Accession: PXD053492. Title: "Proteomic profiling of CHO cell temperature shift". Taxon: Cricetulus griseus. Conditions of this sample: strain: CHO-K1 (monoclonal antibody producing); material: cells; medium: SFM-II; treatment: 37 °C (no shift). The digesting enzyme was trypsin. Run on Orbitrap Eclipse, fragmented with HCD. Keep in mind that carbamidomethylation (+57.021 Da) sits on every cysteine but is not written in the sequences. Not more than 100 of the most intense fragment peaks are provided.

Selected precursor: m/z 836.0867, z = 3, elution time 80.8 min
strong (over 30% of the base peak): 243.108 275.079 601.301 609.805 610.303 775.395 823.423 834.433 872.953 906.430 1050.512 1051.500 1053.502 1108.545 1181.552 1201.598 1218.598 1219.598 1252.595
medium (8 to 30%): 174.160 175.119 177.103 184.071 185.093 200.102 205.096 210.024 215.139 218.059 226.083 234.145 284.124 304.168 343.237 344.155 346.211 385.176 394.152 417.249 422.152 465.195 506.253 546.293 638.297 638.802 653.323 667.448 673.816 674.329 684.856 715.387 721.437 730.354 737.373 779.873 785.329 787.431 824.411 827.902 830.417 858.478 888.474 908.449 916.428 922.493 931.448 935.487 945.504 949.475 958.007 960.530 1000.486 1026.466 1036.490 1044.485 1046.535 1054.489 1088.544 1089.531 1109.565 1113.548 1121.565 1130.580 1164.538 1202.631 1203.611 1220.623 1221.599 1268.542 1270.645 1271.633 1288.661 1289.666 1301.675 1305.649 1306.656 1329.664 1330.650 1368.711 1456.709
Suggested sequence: NQTPVKVEYAASPADTPENLFSK
Probability: 99%
Mods: none
Calculated mass: 2505.2387 Da
Mass error: -0.2 ppm
Intensity explained: 37%
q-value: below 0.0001
Neutral mass: 2505.238 Da
Order not fixed by the main ion series: N1-Q2, P4-A10, E18-F21, S22-K23
Interpreted peaks: y2 = 234.145 | y6 = 737.373 | y7 = 834.433 | y8 = 935.487 | y9 = 1050.512 | y10 = 1121.565 | y11 = 1218.598 | y11^2 = 609.805 | y12 = 1305.649 | y12^2 = 653.323 | b2 = 243.108 | b3 = 344.155 | b10 = 1130.580 | b11 = 1201.598 | b12 = 1288.661 | y11-NH3^2 = 601.301 | b2-NH3 = 226.083 | b10-NH3 = 1113.548 | b12-H2O = 1270.645 | b12-NH3 = 1271.633 | b13-NH3^2 = 684.856 | b16-H2O^2 = 827.902 | precursor-NH3^3 = 830.417 | PAD internal = 284.124 | y11^2+i = 610.303 | y11+i = 1219.598 | b12+i = 1289.666 | y12+i = 1306.656